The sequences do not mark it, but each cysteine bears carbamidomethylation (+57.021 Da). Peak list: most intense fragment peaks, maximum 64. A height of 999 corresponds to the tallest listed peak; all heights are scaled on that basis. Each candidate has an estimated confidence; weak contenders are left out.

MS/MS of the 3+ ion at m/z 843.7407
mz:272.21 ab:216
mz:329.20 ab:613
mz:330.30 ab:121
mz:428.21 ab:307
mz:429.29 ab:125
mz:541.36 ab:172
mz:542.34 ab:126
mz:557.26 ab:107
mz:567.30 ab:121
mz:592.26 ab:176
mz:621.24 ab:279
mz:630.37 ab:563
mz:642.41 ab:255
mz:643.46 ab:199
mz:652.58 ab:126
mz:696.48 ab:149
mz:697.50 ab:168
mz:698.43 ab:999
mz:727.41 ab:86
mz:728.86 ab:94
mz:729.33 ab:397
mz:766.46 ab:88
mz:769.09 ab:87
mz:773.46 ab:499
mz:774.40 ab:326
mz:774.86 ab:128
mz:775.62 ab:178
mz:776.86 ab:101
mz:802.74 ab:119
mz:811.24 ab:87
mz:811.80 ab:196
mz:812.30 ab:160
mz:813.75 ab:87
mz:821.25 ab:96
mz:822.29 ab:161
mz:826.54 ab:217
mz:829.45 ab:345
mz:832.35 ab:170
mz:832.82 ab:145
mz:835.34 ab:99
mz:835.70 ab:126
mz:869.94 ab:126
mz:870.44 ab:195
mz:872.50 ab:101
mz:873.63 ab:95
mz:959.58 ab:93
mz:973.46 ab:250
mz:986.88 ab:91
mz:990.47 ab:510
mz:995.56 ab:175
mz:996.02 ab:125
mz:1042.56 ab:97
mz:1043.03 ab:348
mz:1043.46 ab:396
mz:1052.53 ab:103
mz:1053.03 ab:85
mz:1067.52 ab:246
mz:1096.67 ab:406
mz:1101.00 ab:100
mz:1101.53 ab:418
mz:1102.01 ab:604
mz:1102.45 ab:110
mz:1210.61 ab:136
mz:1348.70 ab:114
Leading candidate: QLPEVENGQDQSGSTSVMTLVGPR - almost certain
Chemical formula: C104H173N31O40S; Theoretical neutral mass: 2528.2177 Da; Explained intensity: 29%; Cleavages seen: 11 of 23; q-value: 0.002; Protein: PPM-type phosphatase domain-containing protein (AB1Y20_010151, A0AB34K2U0); Location: 116-139; Species: Prymnesium parvum
Peak annotations: 329.20 y3, 773.46 y7, 829.45 b16²⁺, 774.40 y7 iso1, 428.21 y4, 642.41 y6, 272.21 y2, 995.56 b9, 541.36 y5, 696.48 b6, 1210.61 a11, 869.94 b17-H2O²⁺, 429.29 y4 iso1, 567.30 b5, 872.50 y8, 1101.00 b21²⁺, 1042.56 y10-H2O or b20-H2O²⁺, 959.58 y9

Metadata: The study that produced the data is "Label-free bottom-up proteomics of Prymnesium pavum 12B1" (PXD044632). The sample was sourced from Prymnesium parvum. Recorded for this sample: strain: 12B1; material: lyophilized cell pellet; extract: tryptic peptides (urea/SDS lysate). Peptides were produced with trypsin as the protease. Spectra were recorded on Orbitrap Fusion using CID fragmentation. MS2 resolution: low (0.5 m/z tolerance).